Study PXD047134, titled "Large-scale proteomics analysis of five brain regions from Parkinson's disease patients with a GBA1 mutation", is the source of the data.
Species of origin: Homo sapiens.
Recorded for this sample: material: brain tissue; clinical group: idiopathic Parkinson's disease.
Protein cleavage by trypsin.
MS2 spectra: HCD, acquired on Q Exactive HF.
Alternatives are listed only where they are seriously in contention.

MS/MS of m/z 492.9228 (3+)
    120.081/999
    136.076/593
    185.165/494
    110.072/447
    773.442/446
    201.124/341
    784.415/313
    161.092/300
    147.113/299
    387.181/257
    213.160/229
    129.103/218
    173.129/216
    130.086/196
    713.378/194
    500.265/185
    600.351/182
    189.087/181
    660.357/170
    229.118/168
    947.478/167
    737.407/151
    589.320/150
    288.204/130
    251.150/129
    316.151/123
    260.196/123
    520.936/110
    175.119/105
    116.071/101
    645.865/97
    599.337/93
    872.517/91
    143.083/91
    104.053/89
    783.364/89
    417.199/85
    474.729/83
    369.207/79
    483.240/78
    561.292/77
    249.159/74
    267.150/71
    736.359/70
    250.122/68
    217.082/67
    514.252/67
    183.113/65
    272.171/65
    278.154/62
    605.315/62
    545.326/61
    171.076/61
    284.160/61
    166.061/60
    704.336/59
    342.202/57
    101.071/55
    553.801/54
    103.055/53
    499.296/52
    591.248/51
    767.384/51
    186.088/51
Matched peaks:
147.113 → y1 +K
250.122 → y2 +C
387.181 → y3 +H
500.265 → y4 +I
599.337 → y5 +V
713.378 → y6 +N
784.415 → y7 +A
947.478 → y8 +Y
189.087 → b2 +TS
417.199 → b4 +LD
129.103 → y1-H2O
130.086 → y1-NH3
483.240 → y4-NH3
767.384 → y7-NH3
171.076 → b2-H2O
284.160 → b3-H2O
605.315 → b11-H2O++
161.092 → a2
316.151 → int(SLD)
342.202 → int(LDL)
110.072 → H immonium
136.076 → Y immonium
Peptide call: TSLDLYANVIHCK
Estimated confidence: confident
Molecular formula: C65H105N17O20S; Calculated monoisotopic mass: 1475.7442 Da; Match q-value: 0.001